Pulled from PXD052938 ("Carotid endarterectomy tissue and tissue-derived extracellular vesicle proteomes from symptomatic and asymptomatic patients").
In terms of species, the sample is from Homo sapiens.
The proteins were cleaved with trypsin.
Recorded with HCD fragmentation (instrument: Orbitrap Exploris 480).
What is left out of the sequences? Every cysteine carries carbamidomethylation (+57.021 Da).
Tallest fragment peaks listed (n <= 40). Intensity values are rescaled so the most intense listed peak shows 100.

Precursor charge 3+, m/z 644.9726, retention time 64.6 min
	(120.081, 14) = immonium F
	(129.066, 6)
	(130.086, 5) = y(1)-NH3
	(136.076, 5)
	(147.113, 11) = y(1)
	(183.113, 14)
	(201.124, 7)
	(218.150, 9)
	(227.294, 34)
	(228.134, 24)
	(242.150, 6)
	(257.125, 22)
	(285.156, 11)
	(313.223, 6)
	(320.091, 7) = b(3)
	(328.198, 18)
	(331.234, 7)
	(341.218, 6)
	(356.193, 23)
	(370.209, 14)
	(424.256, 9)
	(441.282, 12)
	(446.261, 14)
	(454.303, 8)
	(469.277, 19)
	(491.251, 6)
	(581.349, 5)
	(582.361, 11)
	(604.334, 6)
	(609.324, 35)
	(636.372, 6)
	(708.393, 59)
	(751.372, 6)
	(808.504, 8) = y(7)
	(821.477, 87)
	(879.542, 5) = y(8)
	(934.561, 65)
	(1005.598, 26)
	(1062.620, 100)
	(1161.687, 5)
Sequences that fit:
#1 DGM[Oxidation]LDDDEFALANHLIK [90%]
Chemical formula: C83H129N21O30S
Mass error: +1.3 ppm
Matched intensity: 7%
Bond coverage: 4 of 16
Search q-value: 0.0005
Protein's organism: Homo sapiens
Precursor neutral mass: 1931.896 Da
Stretches of unproven order: D1-M3, L4-F9, L11-I16
Another precursor seems to contribute: GAVGALLVYDIAK, charge 2, m/z 645.38; its peaks: b(2) 129.066, y(2) 218.150, b(3) 228.134, b(4) 285.156, y(3) 331.234, b(5) 356.193, y(4) 446.261, b(6) 469.277, b(7) 582.361, y(5) 609.324, y(6) 708.393, y(7) 821.477, y(8) 934.561, y(9) 1005.598, y(10) 1062.620, y(11) 1161.687